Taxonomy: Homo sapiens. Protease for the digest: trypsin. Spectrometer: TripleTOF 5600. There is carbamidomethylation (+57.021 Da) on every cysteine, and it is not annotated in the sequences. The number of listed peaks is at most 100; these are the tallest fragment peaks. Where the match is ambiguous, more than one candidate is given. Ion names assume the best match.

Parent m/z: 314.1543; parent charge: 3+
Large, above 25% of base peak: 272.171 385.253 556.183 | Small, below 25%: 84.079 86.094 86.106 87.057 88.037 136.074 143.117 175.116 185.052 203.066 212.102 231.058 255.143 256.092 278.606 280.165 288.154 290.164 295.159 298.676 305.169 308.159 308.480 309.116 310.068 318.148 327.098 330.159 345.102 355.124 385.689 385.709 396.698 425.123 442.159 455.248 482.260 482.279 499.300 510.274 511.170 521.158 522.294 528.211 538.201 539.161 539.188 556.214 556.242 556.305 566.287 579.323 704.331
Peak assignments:
175.116,y1 +R
272.171,y2 +P
385.253,y3 +L
499.300,y4 +N
298.676,y5^2 +P
231.058,b2 +DD
345.102,b3 +N
442.159,b4 +P
255.143,y2-NH3
482.279,y4-NH3
579.323,y5-NH3
290.164,y5-NH3^2
327.098,b3-H2O
425.123,b4-NH3
539.161,b5-NH3
88.037,a1
203.066,a2
308.480,p-NH3^3
212.102,internal NP
86.094,immonium L/I
Likeliest peptide: DDNPNLPR 0.99
Theoretical neutral mass: 939.4410 Da | Matched intensity: 59% | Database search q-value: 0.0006 | Protein's organism: Homo sapiens | Precursor neutral mass: 939.441 Da | Order not shown by the fragments: none